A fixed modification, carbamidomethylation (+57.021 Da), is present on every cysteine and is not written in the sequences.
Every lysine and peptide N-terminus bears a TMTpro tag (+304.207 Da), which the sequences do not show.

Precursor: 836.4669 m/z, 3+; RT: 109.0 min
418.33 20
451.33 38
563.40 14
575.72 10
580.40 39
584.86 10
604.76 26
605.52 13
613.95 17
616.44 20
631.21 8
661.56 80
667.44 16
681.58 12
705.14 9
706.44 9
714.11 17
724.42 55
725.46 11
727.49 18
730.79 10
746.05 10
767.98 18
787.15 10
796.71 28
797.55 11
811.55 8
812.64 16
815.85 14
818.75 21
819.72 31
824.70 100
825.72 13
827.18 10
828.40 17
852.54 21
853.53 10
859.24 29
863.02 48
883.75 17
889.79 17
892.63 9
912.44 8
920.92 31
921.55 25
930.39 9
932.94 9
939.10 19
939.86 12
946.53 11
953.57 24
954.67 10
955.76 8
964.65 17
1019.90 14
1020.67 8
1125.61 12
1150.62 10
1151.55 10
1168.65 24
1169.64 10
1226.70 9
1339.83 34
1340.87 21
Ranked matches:
#1 LPTPVNQATLSQTQGSEK - 99%
Monoisotopic mass: 2506.3888 Da; Precursor mass error: -4.0 ppm; Protein: Transcriptional regulator Kaiso (ZBTB33, Q86T24); Protein positions: 249-266; Precursor neutral mass: 2506.379 Da; Order not shown by the fragments: P2-T3, P4-V5, N6-Q7
Labelled peaks: 418.33 is b1 | 451.33 is y1 | 563.40 is y2-NH3 or b8²⁺ | 580.40 is y2 | 584.86 is y8²⁺ | 613.95 is b9²⁺ | 616.44 is b3 | 661.56 is b10-H2O²⁺ | 667.44 is y3 | 705.14 is b11-H2O²⁺ | 706.44 is y4-H2O | 714.11 is b11²⁺ | 724.42 is y4 | 725.46 is y4+i | 727.49 is y11²⁺ | 812.64 is b5 | 819.72 is b13-H2O²⁺ | 852.54 is y5 | 853.53 is y5+i | 892.63 is b14²⁺ | 920.92 is b15²⁺ | 946.53 is y15²⁺ | 953.57 is y6 | 954.67 is y6+i | 964.65 is b16²⁺ | 1125.61 is b8 | 1150.62 is y8-H2O | 1168.65 is y8 | 1169.64 is y8+i | 1226.70 is b9 | 1339.83 is b10 | 1340.87 is b10+i

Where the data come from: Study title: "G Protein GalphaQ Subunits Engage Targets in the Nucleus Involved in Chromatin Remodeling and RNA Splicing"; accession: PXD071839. Sample from Homo sapiens. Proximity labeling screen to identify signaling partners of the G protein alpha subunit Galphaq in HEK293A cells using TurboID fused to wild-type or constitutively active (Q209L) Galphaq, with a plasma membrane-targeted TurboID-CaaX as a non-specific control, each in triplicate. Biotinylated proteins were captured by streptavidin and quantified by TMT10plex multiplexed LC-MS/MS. Proteins were digested with trypsin. Which instrument and fragmentation? Orbitrap Fusion and CID. The fragment scans are low resolution (about ±0.5 m/z).